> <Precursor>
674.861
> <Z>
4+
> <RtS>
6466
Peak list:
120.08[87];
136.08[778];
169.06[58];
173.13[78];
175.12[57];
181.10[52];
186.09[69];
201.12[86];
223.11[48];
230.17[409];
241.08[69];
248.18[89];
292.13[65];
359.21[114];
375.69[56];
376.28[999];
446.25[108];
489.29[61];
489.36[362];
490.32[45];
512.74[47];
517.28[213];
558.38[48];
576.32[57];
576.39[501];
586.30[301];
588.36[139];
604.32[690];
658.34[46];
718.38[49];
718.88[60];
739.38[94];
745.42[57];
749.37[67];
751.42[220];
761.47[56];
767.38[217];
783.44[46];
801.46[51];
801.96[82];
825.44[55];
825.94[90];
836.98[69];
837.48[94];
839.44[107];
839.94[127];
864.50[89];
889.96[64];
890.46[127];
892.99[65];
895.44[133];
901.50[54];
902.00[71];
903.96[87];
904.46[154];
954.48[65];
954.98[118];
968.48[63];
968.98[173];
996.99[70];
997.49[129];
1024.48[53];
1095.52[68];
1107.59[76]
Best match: [+229.1629]-ESASYQEALARLEEEGQSLK[+229.1629]
Confidence in the match: very high
Modified residues: a TMT 6/10/11-plex tag on the N-terminus and a TMT 6/10/11-plex tag on K20
Monoisotopic mass: 2695.4070 Da
Matched intensity: 77%
Backbone bonds with an ion: 16 of 19
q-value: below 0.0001
Taxon: Mus musculus
Measured neutral mass: 2695.415 Da
Fragment annotation: Y immonium 136.08; internal-SL-CO 173.13; internal-GQ 186.09; internal-SL 201.12; tag ion 230.17; internal-YQ 292.13; b1 359.21; y1 376.28; b2 446.25; a3 489.29; y2 489.36; b3 517.28; y3-H2O 558.38; a4 576.32; y3 576.39; b4-H2O 586.30; b4 604.32; b11²⁺ 718.38; b11²⁺ isotope 718.88; a5 739.38; b5-H2O 749.37; y5 761.47; b5 767.38; y12²⁺ 801.46; y12²⁺ isotope 801.96; y13²⁺ 836.98; y13²⁺ isotope 837.48; b13²⁺ 839.44; b13²⁺ isotope 839.94; b6 895.44; y14²⁺ 901.50; y14²⁺ isotope 902.00; b14²⁺ 903.96; b14²⁺ isotope 904.46; b15²⁺ 968.48; b16²⁺ 996.99; b16²⁺ isotope 997.49; b7 1024.48; b8 1095.52

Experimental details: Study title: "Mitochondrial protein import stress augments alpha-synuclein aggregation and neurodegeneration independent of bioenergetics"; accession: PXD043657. The sample is from Mus musculus. Experimental condition: material: spinal cord, Triton X-100 insoluble fraction; extract: 0.5% Triton X-100 insoluble fraction. Cleaved with trypsin. Run on Orbitrap Fusion Lumos.